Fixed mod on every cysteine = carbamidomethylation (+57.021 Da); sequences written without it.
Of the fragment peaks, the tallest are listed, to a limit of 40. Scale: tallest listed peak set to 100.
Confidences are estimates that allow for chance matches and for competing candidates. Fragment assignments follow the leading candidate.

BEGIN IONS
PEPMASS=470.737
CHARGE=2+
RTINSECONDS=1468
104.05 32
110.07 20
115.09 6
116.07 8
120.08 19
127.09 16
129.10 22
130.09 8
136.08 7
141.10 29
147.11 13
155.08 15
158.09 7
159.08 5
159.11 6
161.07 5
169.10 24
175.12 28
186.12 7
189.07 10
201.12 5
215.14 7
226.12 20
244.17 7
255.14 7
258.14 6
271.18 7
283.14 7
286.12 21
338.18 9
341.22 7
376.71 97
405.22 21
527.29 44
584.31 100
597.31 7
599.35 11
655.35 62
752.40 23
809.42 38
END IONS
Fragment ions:
175.12: y1
527.29: y5
584.31: y6
655.35: y7
752.40: y8
376.71: y8^2
809.42: y9
405.22: y9^2
189.07: b2
286.12: b3
158.09: y1-NH3
255.14: y2-NH3
161.07: a2
127.09: internal GP-CO
141.10: internal PA-CO
155.08: internal GP
159.08: internal TG
169.10: internal PA
226.12: internal GPA
283.14: internal GPAG
104.05: Imm-M
Candidates: {"MGPAGPTGPR": "99%"}
Modified residues: none
Monoisotopic mass: 939.4596 Da
Backbone bonds with an ion: 6 of 9
Protein: Collagen alpha-1(IV) chain (COL4A1, P02462)
Protein positions: 1410-1419
Precursor neutral mass: 939.459 Da

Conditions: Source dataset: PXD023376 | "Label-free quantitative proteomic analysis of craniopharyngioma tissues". Species sampled: Homo sapiens. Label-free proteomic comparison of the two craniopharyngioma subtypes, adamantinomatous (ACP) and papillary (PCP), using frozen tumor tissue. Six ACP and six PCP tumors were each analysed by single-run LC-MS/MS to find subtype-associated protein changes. Experimental condition: material: tumor tissue; clinical group: adamantinomatous craniopharyngioma. The proteins were cleaved with trypsin. Spectra from Q Exactive Plus, fragmentation method HCD.